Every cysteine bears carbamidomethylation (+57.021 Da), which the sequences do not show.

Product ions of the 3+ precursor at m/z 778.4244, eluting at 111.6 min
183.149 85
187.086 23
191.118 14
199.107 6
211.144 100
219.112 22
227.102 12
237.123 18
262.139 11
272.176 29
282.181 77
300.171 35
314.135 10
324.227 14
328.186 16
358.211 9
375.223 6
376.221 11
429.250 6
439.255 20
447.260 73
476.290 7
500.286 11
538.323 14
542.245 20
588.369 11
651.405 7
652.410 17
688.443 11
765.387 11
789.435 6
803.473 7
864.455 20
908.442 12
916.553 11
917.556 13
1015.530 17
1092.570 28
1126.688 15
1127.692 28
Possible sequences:
1. ALNDITHVVELLPESIDVLDK, probability 0.90
Formula: C104H173N25O35
Calculated mass: 2332.2526 Da
Mass error: -0.5 ppm
Share of listed intensity explained: 11%
From protein: V-type proton ATPase subunit H (VMA13, P41807)
Protein positions: 423-443
Taxon: Saccharomyces cerevisiae
Cleavage: one end was not made by the enzyme
Residues whose order the peaks leave open: A1-H7, V9-E10, P13-E14, S15-V18, D20-K21
Annotation: [(1092.570, "b10"), (864.455, "b8"), (1015.530, "y9"), (765.387, "b7"), (262.139, "y2"), (375.223, "y3"), (789.435, "y7")]

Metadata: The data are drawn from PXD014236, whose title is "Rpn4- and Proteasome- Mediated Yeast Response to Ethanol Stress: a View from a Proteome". Derived from Saccharomyces cerevisiae. Experimental condition: medium: YPD. Protein cleavage by trypsin. Instrument for these spectra: Q Exactive HF.